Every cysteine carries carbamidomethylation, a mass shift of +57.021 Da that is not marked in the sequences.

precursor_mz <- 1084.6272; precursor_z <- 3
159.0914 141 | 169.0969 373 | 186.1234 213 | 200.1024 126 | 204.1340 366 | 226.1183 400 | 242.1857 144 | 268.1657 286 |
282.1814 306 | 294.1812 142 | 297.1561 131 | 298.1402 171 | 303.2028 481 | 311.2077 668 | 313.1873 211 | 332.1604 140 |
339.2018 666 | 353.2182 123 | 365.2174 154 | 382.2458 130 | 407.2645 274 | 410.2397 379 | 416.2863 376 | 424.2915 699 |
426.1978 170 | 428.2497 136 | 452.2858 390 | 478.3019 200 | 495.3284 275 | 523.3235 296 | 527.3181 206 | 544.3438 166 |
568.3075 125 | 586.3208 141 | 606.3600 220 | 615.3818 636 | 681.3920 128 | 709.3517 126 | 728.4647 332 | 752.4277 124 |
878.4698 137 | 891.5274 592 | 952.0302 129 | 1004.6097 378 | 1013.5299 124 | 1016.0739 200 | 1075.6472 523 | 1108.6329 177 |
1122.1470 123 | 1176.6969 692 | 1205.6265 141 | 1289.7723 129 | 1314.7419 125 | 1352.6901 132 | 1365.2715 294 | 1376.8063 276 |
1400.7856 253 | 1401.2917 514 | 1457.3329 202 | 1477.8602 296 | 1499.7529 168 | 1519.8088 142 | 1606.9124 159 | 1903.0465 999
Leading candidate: not identified
Measured neutral mass: 3250.860 Da

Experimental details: The specimen is from Drosophila melanogaster. Sample details: material: ovary; genotype: transgenic Zucchini-TurboID; treatment: bait: Zucchini-TurboID; extract: streptavidin-enriched biotinylated peptides. Proteins were subjected to digestion with trypsin. Acquisition: HCD on Orbitrap Eclipse.